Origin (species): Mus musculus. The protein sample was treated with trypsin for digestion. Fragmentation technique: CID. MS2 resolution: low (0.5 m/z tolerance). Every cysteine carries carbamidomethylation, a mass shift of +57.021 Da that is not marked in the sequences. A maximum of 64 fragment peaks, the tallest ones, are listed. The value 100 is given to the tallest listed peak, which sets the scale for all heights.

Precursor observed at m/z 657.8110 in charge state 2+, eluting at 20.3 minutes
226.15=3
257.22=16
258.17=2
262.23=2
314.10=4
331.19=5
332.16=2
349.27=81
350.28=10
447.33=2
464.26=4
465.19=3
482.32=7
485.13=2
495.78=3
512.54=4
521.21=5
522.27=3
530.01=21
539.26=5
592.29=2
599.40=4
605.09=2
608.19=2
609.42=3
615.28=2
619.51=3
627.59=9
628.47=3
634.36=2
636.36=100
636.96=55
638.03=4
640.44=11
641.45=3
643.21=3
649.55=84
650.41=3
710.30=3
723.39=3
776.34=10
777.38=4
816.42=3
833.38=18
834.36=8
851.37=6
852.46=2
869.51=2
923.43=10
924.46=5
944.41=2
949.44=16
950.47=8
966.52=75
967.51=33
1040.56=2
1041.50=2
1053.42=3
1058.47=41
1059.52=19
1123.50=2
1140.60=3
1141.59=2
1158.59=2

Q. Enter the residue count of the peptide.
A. Its length is 12 residues.

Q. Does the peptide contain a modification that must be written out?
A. Yes, it carries carbamylation on the N-terminus.

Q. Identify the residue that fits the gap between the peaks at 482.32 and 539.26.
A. A difference of 56.94 is observed; it matches glycine (G), residue mass 57.02.

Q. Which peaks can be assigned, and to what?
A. 257.22 is b2 | 262.23 is y2 | 349.27 is y3 | 350.28 is y3 isotope | 482.32 is b4 | 530.01 is y10^2+ | 539.26 is b5 | 592.29 is y5 | 636.36 is b6 | 723.39 is b7 | 776.34 is y7 | 777.38 is y7 isotope | 816.42 is y8-NH3 | 833.38 is y8 | 851.37 is b8 | 852.46 is b8 isotope | 944.41 is y9-NH3 | 949.44 is b9-NH3 | 950.47 is b9-NH3 isotope | 966.52 is b9 | 967.51 is b9 isotope | 1040.56 is y10-H2O | 1041.50 is y10-NH3 | 1053.42 is b10 | 1058.47 is y10 | 1059.52 is y10 isotope | 1123.50 is b11-NH3 | 1140.60 is b11 | 1141.59 is b11 isotope

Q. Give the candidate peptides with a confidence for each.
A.
1) [Carbamyl]-GRPQGPSQDSSR [0.85]

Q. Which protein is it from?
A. Filaggrin-2 (Flg2, Q2VIS4), residues 1010 to 1021.

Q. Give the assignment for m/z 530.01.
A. Ion: y10^2+. m/z: 530.01. Corresponds to the last 10 residues (PQGPSQDSSR), charge 2+.

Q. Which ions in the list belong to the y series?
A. y2, y3, y5, y7, y8 and y10.